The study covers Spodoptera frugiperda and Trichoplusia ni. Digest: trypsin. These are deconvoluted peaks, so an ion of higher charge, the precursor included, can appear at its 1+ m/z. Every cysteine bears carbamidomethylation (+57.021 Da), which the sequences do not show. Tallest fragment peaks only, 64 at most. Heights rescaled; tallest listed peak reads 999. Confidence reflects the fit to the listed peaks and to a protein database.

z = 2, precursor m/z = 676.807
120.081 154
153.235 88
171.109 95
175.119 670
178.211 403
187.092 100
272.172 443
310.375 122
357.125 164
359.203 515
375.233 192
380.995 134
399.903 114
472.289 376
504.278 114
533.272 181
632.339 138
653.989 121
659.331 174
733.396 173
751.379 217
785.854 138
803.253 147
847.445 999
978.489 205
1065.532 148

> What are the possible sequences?
1) [Acetyl]-MNSMNNFLSPR - high

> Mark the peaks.
y7 at 847.445, y1 at 175.119, y3 at 359.203, y2 at 272.172, y4 at 472.289, y8 at 978.489, y6 at 733.396, b3-H2O at 357.125, imm. F at 120.081